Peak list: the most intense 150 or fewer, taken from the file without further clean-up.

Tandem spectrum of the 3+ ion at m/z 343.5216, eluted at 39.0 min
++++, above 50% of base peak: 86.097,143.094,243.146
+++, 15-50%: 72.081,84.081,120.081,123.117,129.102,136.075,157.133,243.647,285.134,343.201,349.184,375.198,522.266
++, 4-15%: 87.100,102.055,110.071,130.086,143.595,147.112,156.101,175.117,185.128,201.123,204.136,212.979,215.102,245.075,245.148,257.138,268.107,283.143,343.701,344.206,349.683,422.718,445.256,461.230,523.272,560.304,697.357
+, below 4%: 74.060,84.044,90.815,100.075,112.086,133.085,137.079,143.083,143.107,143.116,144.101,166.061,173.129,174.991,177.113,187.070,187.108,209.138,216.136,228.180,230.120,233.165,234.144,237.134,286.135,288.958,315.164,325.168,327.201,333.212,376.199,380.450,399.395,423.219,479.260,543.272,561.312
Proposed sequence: ALFHVEQGK
Confidence in the match: 0.99
Mods: none
Share of listed intensity explained: 38%
Bond coverage: 7 of 8
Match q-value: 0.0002
Taxon: Bos taurus
Measured neutral mass: 1027.543 Da
Cleavage: one end was not made by the enzyme
Residues the ladder does not order: F3-H4
What each peak is: V immonium 72.081, y1(2+) 74.060, E-H2O immonium 84.044, K-NH3 immonium 84.081, L/I immonium 86.097, L/I immonium iso1 87.100, E immonium 102.055, H immonium 110.071, F immonium 120.081, y1-H2O 129.102, y1-NH3 130.086, y1 147.112, a2 157.133, b2 185.128, y2-NH3 187.108, y2 204.136, y3-NH3 315.164, b6(2+) 349.184, b6(2+) iso1 349.683, y7(2+) 422.718, y7(2+) iso1 423.219, y4 461.230, y8(2+) 479.260, y5-NH3 543.272, y5 560.304, y5 iso1 561.312, b6 697.357

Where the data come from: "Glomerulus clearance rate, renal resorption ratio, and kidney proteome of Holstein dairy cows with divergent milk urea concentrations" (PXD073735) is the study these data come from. Sample from Bos taurus. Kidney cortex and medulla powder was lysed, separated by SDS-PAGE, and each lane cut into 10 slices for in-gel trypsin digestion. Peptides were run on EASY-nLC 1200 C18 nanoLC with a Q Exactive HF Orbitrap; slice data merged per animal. Recorded for this sample: strain: German Holstein; material: kidney cortex and medulla; medium: total mixed ration, 15% crude protein. Protease for the digest: trypsin. Source instrument: Q Exactive HF.